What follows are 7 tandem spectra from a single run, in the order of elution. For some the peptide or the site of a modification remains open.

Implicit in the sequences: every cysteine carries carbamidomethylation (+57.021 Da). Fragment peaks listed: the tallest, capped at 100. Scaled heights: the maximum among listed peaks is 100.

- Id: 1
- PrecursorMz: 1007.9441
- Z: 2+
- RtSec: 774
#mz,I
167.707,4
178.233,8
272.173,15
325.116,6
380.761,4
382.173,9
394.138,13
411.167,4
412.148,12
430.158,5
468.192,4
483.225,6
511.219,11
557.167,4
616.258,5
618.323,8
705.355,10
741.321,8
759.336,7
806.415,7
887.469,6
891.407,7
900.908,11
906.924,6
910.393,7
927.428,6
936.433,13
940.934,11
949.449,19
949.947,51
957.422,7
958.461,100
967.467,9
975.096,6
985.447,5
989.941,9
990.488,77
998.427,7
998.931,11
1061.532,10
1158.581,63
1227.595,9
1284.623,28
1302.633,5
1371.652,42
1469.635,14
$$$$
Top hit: QGSSSVSGS(+79.97)PAPSTSGTSTPR
Confidence: 98%
Modified residues: phosphorylation on S9 | Theoretical neutral mass: 2013.8641 Da | Observed mass: 2013.874 Da
Assignments: 272.173 [y2], 618.323 [y6], 705.355 [y7], 990.488 [y10], 1061.532 [y11], 1158.581 [y12], 1469.635 [y15], 1227.595 [y13-H3PO4], 1284.623 [y14-H3PO4], 1371.652 [y15-H3PO4], 430.158 [b5-NH3], 616.258 [b7-NH3], 759.336 [b9-H3PO4], 927.428 [b11-H3PO4], 998.931 [precursor-H2O++]

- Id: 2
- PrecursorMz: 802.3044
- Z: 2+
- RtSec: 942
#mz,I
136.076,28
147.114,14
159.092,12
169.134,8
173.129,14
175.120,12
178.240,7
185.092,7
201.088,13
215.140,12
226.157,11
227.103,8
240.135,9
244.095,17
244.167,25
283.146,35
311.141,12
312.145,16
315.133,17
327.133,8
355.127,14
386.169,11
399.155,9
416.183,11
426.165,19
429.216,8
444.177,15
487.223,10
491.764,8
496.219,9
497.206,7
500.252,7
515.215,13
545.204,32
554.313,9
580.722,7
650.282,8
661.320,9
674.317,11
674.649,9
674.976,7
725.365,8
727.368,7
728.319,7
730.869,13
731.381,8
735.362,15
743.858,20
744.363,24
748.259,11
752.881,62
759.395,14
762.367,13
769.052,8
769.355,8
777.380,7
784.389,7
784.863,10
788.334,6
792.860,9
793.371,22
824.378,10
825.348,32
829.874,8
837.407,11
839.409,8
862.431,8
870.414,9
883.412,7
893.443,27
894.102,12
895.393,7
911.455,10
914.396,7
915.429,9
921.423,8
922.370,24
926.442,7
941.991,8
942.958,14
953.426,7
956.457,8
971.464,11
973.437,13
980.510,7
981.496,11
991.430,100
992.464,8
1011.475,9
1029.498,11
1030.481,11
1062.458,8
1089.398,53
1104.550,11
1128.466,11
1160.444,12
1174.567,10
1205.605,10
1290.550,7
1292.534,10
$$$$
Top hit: AEDGAAPS(+79.97)PSSET(+79.97)PK
Confidence: 60%
Lower-ranked matches: AEDGAAPS(+79.97)PSS(+79.97)ETPK - 20%; AEDGAAPS(+79.97)PS(+79.97)SETPK - 10%
The peaks do not settle the modification site.
Observed mass: 1602.594 Da
Assignments (top candidate): 147.114 [y1], 244.167 [y2], 825.348 [y7], 1089.398 [y9], 545.204 [y9++], 1160.444 [y10], 580.722 [y10++], 201.088 [b2], 444.177 [b5], 515.215 [b6], 226.157 [y2-H2O], 727.368 [y7-H3PO4], 991.430 [y9-H3PO4], 496.219 [y9-H3PO4++], 1062.458 [y10-H3PO4], 355.127 [b4-H2O], 426.165 [b5-H2O], 497.206 [b6-H2O], 416.183 [a5], 487.223 [a6], 240.135 [internal AAP], 244.095 [internal DGA], 315.133 [internal DGAA]

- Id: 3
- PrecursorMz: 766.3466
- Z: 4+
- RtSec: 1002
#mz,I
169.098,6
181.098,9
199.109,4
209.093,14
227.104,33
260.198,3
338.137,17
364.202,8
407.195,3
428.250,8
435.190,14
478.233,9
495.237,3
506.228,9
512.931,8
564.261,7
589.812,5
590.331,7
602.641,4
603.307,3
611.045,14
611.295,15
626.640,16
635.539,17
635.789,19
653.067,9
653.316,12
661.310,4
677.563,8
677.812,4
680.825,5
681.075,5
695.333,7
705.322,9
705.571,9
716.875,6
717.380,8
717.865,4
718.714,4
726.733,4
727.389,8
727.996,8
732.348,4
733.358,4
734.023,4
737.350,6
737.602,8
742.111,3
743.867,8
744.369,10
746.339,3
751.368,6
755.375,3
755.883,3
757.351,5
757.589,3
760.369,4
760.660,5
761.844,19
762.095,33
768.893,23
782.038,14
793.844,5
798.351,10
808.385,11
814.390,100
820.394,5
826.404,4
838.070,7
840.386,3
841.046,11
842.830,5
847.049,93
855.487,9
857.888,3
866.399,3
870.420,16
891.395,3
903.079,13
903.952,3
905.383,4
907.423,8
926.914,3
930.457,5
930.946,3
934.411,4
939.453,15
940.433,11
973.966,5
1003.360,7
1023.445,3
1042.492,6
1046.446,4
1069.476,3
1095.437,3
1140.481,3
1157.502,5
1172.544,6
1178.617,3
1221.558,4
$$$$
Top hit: EPEPAPPYHS(+79.97)PEDSRDHADKHGCIIK
Confidence: 99%
Modified residues: phosphorylation on S10 | Theoretical neutral mass: 3061.3389 Da | Observed mass: 3061.357 Da
Assignments: 260.198 [y2], 590.331 [y5], 364.202 [y6++], 855.487 [y7], 428.250 [y7++], 1178.617 [y10], 589.812 [y10++], 768.893 [y13++], 512.931 [y13+++], 826.404 [y14++], 939.453 [y16++], 626.640 [y16+++], 727.996 [y18+++], 847.049 [y21+++], 903.079 [y23+++], 677.563 [y23++++], 227.104 [b2], 930.457 [y16-H2O++], 930.946 [y16-NH3++], 973.966 [y17-H3PO4++], 1042.492 [y18-H3PO4++], 1172.544 [y20-H3PO4++], 209.093 [b2-H2O], 338.137 [b3-H2O], 435.190 [b4-H2O], 506.228 [b5-H2O], 1095.437 [b19-H2O++], 199.109 [a2], 761.844 [precursor-H2O++++], 762.095 [precursor-NH3++++], 169.098 [internal PA], 495.237 [internal PPYH], 677.812 [y23++++ 13C]

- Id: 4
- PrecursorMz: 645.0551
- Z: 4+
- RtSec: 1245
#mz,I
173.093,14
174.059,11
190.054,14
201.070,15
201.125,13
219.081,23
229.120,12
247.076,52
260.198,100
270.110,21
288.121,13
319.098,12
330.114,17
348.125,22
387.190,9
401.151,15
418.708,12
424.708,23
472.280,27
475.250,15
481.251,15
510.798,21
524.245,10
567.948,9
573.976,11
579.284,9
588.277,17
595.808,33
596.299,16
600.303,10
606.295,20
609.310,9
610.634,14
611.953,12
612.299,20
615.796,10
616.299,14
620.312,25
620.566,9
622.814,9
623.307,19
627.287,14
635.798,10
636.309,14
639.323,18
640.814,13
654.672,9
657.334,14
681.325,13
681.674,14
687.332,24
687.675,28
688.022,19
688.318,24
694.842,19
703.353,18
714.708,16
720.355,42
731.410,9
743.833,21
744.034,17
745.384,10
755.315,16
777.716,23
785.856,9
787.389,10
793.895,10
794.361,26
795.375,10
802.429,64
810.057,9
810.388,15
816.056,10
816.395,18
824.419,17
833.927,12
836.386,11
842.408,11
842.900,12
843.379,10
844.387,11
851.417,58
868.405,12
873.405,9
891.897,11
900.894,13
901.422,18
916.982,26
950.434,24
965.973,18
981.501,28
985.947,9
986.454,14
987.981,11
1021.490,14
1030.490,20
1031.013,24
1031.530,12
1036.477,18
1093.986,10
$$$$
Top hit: MDTAVETQPTCRS(+79.97)PSHKVPDLK
Confidence: 85%
Lower-ranked matches: MDTAVETQPTCRSPS(+79.97)HKVPDLK - 5%; MDTAVETQPT(+79.97)CRSPSHKVPDLK - 5%
The peaks do not settle the modification site.
Modified residues: phosphorylation on S13 | Theoretical neutral mass: 2576.1764 Da | Observed mass: 2576.191 Da
Assignments (top candidate): 260.198 [y2], 472.280 [y4], 510.798 [y9++], 851.417 [y14++], 567.948 [y14+++], 610.634 [y15+++], 965.973 [y16++], 1030.490 [y17++], 687.332 [y17+++], 720.355 [y18+++], 744.034 [y19+++], 777.716 [y20+++], 816.056 [y21+++], 612.299 [y21++++], 247.076 [b2], 348.125 [b3], 802.429 [y14-H3PO4++], 842.408 [y14-H2O++], 842.900 [y14-NH3++], 916.982 [y16-H3PO4++], 981.501 [y17-H3PO4++], 1021.490 [y17-H2O++], 330.114 [b3-H2O], 401.151 [b4-H2O], 219.081 [a2], 620.566 [precursor-H3PO4++++], 173.093 [internal TA], 201.125 [internal VE-CO], 229.120 [internal VE], 270.110 [internal DTA-H2O], 288.121 [internal DTA], 387.190 [internal DTAV], 816.395 [y21+++ 13C]

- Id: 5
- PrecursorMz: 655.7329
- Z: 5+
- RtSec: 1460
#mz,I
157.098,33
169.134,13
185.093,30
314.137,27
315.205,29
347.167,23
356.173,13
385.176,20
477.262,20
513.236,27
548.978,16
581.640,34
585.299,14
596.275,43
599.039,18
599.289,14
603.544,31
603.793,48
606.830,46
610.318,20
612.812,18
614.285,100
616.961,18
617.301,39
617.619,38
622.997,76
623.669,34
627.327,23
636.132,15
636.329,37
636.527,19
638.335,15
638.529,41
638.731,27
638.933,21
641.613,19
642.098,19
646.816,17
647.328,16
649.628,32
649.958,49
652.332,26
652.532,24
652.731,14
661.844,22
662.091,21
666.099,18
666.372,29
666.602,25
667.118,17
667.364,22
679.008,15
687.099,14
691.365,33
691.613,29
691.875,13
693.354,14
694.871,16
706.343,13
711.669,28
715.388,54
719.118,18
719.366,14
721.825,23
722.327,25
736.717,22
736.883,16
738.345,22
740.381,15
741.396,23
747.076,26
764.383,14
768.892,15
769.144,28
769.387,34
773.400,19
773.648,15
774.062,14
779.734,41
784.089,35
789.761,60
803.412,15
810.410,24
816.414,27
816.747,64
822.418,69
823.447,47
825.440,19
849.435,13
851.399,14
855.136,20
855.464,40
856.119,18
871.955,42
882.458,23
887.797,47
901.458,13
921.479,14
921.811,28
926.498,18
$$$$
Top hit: SPEAQTPVQEEAKHPTDIRPPEQVKS(+79.97)PAK
Confidence: 90%
Modified residues: phosphorylation on S26 | Theoretical neutral mass: 3273.6031 Da | Observed mass: 3273.628 Da
Assignments: 315.205 [y3], 715.388 [y12++], 477.262 [y12+++], 871.955 [y15++], 581.640 [y15+++], 627.327 [y16+++], 736.717 [y19+++], 779.734 [y20+++], 822.418 [y21+++], 887.797 [y23+++], 921.479 [y24+++], 185.093 [b2], 314.137 [b3], 385.176 [b4], 513.236 [b5], 614.285 [b6], 810.410 [b8], 691.365 [y6-H2O], 764.383 [y13-NH3++], 596.275 [b6-H2O], 157.098 [a2], 652.332 [precursor-NH3^5], 652.532 [precursor-NH3^5 13C], 652.731 [precursor-NH3^5 13C2], 921.811 [y24+++ 13C]

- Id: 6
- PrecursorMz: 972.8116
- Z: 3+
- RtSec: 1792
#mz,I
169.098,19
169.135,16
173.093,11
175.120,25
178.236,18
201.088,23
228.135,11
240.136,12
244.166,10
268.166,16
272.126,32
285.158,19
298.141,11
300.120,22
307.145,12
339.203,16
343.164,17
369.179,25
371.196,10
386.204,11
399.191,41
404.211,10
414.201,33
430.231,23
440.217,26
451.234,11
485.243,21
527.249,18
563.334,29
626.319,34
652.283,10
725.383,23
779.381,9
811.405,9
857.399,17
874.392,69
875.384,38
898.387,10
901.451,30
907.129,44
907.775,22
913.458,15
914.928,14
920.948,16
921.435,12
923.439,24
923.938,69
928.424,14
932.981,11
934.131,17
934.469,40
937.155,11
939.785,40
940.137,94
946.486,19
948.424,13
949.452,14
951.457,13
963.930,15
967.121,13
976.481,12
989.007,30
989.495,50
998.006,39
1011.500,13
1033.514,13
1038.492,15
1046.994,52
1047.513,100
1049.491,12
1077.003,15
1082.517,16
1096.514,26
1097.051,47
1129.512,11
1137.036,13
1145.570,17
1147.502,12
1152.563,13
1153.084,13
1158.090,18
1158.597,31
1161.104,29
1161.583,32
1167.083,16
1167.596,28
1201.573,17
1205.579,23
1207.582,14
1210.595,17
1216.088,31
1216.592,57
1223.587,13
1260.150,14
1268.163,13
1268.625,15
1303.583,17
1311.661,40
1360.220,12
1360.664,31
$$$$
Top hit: VPSDVQVVQYQELKPDHSHS(+79.97)PYKR
Confidence: 70%
Lower-ranked matches: VPSDVQVVQYQELKPDHS(+79.97)HSPYKR - 20%
The peaks do not settle the modification site.
Observed mass: 2915.413 Da
Assignments (top candidate): 175.120 [y1], 563.334 [y4], 1303.583 [y10], 652.283 [y10++], 1046.994 [y16++], 1096.514 [y17++], 1360.664 [y22++], 939.785 [y23+++], 399.191 [b4], 626.319 [b6], 725.383 [b7], 913.458 [b16++], 1205.579 [y10-H3PO4], 998.006 [y16-H3PO4++], 1038.492 [y16-NH3++], 1047.513 [y17-H3PO4++], 1097.051 [y18-H3PO4++], 1137.036 [y18-H2O++], 1161.104 [y19-H3PO4++], 1201.573 [y19-NH3++], 1268.163 [y21-H3PO4++], 1311.661 [y22-H3PO4++], 169.135 [a2], 371.196 [a4], 940.137 [precursor-H3PO4+++], 967.121 [precursor-NH3+++], 300.120 [internal PSD], 343.164 [internal DVQ], 527.249 [internal PSDVQ]

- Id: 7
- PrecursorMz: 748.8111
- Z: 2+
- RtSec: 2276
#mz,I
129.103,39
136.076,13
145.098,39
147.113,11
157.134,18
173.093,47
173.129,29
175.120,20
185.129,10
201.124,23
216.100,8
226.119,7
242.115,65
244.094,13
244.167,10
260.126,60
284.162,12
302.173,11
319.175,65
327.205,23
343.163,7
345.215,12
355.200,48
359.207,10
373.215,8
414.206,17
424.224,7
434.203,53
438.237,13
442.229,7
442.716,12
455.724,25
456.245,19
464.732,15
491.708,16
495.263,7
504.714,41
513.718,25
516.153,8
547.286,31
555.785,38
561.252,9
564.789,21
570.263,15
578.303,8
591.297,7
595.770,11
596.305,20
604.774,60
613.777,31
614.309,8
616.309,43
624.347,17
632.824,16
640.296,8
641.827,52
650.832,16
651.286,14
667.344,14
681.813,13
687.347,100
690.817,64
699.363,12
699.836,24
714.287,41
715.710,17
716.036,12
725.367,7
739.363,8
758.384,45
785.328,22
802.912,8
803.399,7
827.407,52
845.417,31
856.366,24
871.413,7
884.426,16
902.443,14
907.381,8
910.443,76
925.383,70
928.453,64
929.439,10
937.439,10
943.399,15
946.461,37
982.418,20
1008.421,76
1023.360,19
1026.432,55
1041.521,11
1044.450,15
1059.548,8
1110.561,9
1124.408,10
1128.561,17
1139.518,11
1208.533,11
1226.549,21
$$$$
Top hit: TASLTS(+79.97)AAS(+79.97)IDGSR
Confidence: 65%
Lower-ranked matches: TASLT(+79.97)SAAS(+79.97)IDGSR - 35%
The peaks do not settle the modification site.
Observed mass: 1495.608 Da
Assignments (top candidate): 175.120 [y1], 319.175 [y3], 434.203 [y4], 547.286 [y5], 714.287 [y6], 785.328 [y7], 856.366 [y8], 1023.360 [y9], 1124.408 [y10], 173.093 [b2], 260.126 [b3], 616.309 [y6-H3PO4], 687.347 [y7-H3PO4], 758.384 [y8-H3PO4], 925.383 [y9-H3PO4], 1026.432 [y10-H3PO4], 513.718 [y10-H3PO4++], 1139.518 [y11-H3PO4], 570.263 [y11-H3PO4++], 1226.549 [y12-H3PO4], 613.777 [y12-H3PO4++], 242.115 [b3-H2O], 355.200 [b4-H2O], 456.245 [b5-H2O], 145.098 [a2], 173.129 [internal SL-CO], 201.124 [internal SL], 284.162 [internal SLT-H2O], 302.173 [internal SLT]

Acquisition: Derived from Mus musculus. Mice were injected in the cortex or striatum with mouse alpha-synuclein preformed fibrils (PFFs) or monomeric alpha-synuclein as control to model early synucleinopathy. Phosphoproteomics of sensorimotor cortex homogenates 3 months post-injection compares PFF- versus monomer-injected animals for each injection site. Recorded for this sample: strain: C57; material: sensorimotor cortex homogenate; treatment: alpha-synuclein preformed fibrils; time: 3 months post-injection; extract: phosphopeptide enrichment (PolyMAC). Digestion: trypsin. Acquisition: HCD on Orbitrap Fusion Lumos.